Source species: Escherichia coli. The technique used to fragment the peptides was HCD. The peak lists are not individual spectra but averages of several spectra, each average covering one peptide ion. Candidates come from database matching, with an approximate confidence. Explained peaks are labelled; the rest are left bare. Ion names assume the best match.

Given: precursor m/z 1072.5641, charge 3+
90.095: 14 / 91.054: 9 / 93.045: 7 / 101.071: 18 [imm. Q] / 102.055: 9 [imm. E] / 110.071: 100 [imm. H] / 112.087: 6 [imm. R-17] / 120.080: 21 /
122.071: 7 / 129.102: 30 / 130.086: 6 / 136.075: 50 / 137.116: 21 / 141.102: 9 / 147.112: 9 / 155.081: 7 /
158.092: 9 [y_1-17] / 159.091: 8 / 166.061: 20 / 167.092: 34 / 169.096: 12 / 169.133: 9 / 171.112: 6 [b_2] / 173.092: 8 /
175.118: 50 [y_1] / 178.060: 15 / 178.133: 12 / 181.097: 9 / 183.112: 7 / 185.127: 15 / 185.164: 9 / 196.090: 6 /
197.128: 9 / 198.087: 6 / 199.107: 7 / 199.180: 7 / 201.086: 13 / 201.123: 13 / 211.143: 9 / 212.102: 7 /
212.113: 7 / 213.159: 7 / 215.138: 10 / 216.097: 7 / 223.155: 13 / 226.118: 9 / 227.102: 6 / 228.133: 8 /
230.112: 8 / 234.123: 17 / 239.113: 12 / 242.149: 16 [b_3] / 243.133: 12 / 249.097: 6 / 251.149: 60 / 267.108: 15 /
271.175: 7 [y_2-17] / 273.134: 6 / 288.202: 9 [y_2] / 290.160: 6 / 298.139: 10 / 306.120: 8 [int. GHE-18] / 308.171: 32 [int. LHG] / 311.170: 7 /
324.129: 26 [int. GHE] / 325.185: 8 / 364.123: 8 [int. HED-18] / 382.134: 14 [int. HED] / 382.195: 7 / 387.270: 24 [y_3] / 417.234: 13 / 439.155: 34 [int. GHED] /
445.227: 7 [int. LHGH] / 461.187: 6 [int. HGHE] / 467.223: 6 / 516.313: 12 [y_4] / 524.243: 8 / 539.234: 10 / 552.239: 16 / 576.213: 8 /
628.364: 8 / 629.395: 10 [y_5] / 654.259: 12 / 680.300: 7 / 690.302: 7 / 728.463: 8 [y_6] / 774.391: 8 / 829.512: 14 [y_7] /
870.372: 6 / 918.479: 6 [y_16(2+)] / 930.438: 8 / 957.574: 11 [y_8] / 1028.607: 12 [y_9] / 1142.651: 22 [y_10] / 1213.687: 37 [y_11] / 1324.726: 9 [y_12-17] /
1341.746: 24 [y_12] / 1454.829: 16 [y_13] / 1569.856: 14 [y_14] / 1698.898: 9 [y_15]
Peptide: VAANVAM[Oxidation]LMRLHGHEDLQANAQTVLEVLR - 60%; alternatively VAANVAMLM[Oxidation]RLHGHEDLQANAQTVLEVLR - 40%
Taxon: Escherichia coli